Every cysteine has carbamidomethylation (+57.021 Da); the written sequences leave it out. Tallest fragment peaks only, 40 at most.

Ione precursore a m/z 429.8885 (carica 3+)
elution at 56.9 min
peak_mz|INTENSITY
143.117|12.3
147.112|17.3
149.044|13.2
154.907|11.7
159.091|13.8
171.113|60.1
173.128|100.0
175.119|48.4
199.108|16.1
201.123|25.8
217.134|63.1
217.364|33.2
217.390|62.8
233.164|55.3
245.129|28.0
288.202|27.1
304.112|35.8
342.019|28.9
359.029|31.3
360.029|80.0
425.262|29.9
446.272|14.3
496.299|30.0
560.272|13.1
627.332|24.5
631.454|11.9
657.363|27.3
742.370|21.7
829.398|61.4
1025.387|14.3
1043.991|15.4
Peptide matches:
* TPFLSDMAHIR | confident
Modified residues: none; Elemental formula: C57H90N16O16S; Share of listed intensity explained: 32%; Backbone bonds with an ion: 8 of 10; Source protein: 5'-nucleotidase domain containing 2 (NT5DC2, A0AAA9TTU7); Location: 523-533; Protein's organism: Bos taurus; Order not shown by the fragments: T1-P2, F3-L4
Peak annotations: a2 171.11, y1 175.12, b2 199.11, y2 288.20, y3 425.26, y4 496.30, internal-PFLSD 560.27, y5 627.33, y6 742.37, y7 829.40

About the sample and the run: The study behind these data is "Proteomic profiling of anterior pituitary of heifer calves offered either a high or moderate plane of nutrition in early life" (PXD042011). The sample is from Bos taurus. Sample details: material: anterior pituitary; time: 21 weeks of age. The proteins had been digested by trypsin. The fragmentation method was HCD, and the measurements were made on Q Exactive HF.